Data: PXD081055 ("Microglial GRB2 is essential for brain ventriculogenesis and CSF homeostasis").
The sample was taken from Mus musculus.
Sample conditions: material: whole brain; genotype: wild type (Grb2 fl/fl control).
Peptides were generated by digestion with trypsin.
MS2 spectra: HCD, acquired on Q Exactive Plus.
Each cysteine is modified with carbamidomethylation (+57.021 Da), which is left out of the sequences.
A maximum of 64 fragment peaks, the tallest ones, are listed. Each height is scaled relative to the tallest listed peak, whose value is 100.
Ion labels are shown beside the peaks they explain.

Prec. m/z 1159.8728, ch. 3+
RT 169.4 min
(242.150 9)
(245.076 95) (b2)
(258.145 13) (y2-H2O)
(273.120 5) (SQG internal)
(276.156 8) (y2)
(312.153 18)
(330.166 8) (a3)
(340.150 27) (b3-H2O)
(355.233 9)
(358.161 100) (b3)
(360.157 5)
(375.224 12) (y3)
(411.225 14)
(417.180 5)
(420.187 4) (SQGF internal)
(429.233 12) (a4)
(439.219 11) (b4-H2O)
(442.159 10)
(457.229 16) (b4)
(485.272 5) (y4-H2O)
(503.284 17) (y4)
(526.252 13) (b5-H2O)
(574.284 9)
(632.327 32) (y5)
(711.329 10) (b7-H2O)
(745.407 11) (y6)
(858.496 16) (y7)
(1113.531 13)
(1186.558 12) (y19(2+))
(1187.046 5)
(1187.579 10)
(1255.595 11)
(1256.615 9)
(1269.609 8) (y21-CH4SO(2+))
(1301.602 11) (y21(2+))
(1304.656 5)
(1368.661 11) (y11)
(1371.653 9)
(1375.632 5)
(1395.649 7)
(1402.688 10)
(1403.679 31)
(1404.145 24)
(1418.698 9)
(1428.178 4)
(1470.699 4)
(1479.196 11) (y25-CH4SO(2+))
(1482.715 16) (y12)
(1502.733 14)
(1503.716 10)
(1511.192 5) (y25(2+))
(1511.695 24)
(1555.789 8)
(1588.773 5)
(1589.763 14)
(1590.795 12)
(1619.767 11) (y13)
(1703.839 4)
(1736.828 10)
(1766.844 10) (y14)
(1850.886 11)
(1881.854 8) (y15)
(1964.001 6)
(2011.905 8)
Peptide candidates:
1. EDLVSQGFTEFTIEDFHNTFM(ox)DLIEQVEK - near certain, 99%
Elemental formula: C155H229N35O54S
Calculated monoisotopic mass: 3476.5970 Da
Backbone bonds with an ion: 16 of 28
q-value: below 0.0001
Observed mass: 3476.597 Da
Order not fixed by the main ion series: E1-D2, S5-F8, T9-E10, F11-E14, T19-D22, E28-K29